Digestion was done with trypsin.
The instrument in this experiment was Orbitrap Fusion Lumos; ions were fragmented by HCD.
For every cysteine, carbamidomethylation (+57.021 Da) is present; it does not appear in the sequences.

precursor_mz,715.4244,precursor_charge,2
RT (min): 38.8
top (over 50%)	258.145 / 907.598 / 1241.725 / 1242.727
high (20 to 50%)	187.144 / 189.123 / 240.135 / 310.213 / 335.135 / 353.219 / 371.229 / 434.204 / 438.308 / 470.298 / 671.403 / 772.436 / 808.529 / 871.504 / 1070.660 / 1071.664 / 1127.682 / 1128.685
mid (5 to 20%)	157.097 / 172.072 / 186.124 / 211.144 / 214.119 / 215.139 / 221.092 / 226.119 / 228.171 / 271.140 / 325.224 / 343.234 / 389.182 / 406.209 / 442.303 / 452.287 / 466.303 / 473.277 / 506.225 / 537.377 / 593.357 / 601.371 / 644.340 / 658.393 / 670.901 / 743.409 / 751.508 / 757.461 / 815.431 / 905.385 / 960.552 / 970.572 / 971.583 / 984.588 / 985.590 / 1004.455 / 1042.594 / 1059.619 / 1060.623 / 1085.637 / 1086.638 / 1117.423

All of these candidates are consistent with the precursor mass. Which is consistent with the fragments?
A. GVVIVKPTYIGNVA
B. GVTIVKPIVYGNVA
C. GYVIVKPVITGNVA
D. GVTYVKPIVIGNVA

Best fit: B
Counting the matched b and y ions gives 7 for A, 13 for B, 7 for C and 8 for D.

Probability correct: 99%
Peak identities: [(189.123, "y2"), (960.552, "y9"), (1059.619, "y10"), (157.097, "b2"), (258.145, "b3"), (371.229, "b4"), (470.298, "b5"), (808.529, "b8"), (907.598, "b9"), (1070.660, "b10"), (1127.682, "b11"), (1241.725, "b12"), (670.901, "b13²⁺"), (506.225, "y5-NH3"), (815.431, "y8-NH3"), (1042.594, "y10-NH3"), (240.135, "b3-H2O"), (353.219, "b4-H2O"), (452.287, "b5-H2O"), (343.234, "a4"), (442.303, "a5"), (172.072, "GN internal"), (186.124, "NV-CO internal"), (187.144, "TI-CO internal"), (211.144, "PI internal"), (214.119, "NV internal"), (215.139, "TI internal"), (221.092, "YG internal"), (228.171, "VK internal"), (271.140, "GNV internal"), (310.213, "PIV internal"), (325.224, "VKP internal"), (335.135, "YGN internal"), (434.204, "VYGN internal"), (438.308, "IVKP internal"), (473.277, "PIVY internal"), (644.340, "PIVYGN internal"), (1060.623, "y10+i"), (1071.664, "b10+i"), (1128.685, "b11+i")]